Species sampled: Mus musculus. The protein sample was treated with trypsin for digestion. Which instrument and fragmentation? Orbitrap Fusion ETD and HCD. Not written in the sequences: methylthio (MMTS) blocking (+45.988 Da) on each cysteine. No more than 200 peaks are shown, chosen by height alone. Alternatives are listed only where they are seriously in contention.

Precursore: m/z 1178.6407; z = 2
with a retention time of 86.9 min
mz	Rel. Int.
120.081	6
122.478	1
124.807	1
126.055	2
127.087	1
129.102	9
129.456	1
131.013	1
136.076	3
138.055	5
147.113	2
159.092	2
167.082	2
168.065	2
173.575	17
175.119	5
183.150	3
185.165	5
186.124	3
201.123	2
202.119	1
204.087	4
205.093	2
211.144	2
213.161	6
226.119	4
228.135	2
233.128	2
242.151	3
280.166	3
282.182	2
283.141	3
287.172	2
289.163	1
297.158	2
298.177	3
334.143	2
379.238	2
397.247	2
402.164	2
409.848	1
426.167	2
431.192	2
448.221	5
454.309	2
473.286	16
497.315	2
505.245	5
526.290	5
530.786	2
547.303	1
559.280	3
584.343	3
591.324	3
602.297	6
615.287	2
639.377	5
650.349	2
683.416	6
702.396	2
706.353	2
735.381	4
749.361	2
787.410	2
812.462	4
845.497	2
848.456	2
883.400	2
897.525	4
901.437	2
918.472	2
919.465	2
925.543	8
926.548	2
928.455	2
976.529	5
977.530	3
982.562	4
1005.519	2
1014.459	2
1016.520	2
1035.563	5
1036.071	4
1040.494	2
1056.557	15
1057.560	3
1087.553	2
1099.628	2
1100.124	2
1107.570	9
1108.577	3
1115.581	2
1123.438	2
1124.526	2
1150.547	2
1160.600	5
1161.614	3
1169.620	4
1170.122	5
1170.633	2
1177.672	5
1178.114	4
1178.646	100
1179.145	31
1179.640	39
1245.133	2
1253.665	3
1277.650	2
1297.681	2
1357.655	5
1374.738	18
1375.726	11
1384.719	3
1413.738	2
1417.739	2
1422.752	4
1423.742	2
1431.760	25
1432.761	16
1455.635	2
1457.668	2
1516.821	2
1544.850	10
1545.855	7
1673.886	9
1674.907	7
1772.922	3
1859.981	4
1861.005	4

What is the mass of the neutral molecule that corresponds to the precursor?
Computed: 2355.267 Da. Method: (m/z − 1.00728) × 2.

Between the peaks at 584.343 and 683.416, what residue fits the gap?
The match is valine (V): gap 99.073, residue mass 99.068.

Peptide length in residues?
It has 23 residues.

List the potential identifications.
TGKPLSVELGPGIMGAIFDGIQR
Probability: 99%

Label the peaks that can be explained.
120.081 imm(F) | 175.119 y(1) | 183.150 internal PL-CO | 186.124 internal GK | 201.123 internal LS | 211.144 internal PL | 242.151 internal IQ | 280.166 internal PLS-H2O | 287.172 b(3) | 298.177 internal PLS | 397.247 internal PLSV | 473.286 y(4) | 497.315 b(5) | 526.290 internal PLSVE | 584.343 b(6) | 639.377 internal PLSVEL | 683.416 b(7) | 735.381 y(6) | 812.462 b(8) | 848.456 y(7) | 925.543 b(9) | 926.548 b(9) M+1 | 976.529 y(9) | 977.530 y(9) M+1 | 982.562 b(10) | 1035.563 y(20)²⁺ | 1036.071 y(20)²⁺ M+1 | 1099.628 y(21)²⁺ | 1100.124 y(21)²⁺ M+1 | 1107.570 y(10) | 1108.577 y(10) M+1 | 1169.620 precursor-H2O²⁺ | 1170.122 precursor-H2O²⁺ M+1 | 1170.633 precursor-H2O²⁺ M+2 | 1178.646 precursor²⁺ | 1179.145 precursor²⁺ M+1 | 1179.640 precursor²⁺ M+2 | 1277.650 y(12) | 1374.738 y(13) | 1413.738 y(14)-H2O | 1431.760 y(14) | 1432.761 y(14) M+1 | 1544.850 y(15) | 1545.855 y(15) M+1 | 1673.886 y(16) | 1772.922 y(17) | 1859.981 y(18)

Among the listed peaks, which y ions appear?
y1, y4, y6, y7, y9, y10, y12, y13, y14, y15, y16, y17, y18, y20 and y21.

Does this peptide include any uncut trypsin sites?
No.

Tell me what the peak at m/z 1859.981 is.
The peak at m/z 1859.981 is y(18): the last 18 residues (SVELGPGIMGAIFDGIQR), charge 1+.